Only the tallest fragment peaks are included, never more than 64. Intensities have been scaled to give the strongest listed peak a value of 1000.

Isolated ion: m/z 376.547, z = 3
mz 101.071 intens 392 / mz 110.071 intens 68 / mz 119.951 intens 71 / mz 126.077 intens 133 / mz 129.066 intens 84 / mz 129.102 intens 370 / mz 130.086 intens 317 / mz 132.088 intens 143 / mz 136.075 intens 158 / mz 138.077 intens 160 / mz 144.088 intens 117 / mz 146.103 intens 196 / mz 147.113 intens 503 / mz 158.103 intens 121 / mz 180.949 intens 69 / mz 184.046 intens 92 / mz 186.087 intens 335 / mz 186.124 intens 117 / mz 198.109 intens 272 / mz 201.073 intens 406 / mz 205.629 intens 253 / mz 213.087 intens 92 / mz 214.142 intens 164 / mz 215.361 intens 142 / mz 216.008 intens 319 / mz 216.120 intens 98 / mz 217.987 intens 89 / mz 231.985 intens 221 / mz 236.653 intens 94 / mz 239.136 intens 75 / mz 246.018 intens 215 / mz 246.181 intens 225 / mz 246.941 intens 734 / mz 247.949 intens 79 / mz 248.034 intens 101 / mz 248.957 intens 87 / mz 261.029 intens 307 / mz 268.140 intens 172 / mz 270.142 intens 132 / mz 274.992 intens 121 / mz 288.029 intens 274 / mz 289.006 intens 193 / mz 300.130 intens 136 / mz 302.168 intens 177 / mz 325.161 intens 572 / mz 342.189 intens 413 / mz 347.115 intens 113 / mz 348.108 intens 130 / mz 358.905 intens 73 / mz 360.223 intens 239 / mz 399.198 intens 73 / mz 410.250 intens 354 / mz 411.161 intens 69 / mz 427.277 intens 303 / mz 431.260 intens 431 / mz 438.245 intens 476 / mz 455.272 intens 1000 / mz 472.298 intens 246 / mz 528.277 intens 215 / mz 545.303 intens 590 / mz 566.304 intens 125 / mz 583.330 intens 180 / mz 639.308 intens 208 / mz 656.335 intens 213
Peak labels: 101.071 (a1); 129.102 (y1-18); 130.086 (y1-17); 147.113 (y1); 186.087 (int NA); 246.181 (y2); 268.140 (b2-17); 300.130 (int NAN); 325.161 (b3-17); 342.189 (b3); 360.223 (y3); 399.198 (int NANV); 427.277 (a4); 431.260 (y4); 438.245 (b4-17); 455.272 (b4); 528.277 (y5-17); 545.303 (y5); 566.304 (b5-17); 583.330 (b5); 656.335 (y6-17)
Candidate: QRGLQNANVK
Probability correct: 0.99
Not ruled out: none
Mods: none
Chemical formula: C46H82N18O15
Calculated monoisotopic mass: 1126.6207 Da
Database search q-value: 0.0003
Precursor neutral mass: 1126.619 Da
Order not fixed by the main ion series: Q1-G3

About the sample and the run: Sample origin: Synechocystis sp. PCC 6803. Conditions of this sample: strain: PCC 6803 wild type; material: cells; genotype: wild type carrying rhamnose-inducible FLAG-tagged protein plasmid; medium: CD medium, high-density cultivation; time: 24 h after rhamnose induction; extract: anti-FLAG co-immunoprecipitation eluate. Proteins were cut into peptides with trypsin. Data acquired on Q Exactive HF. The software merged each recognised isotope cluster into one peak at charge 1.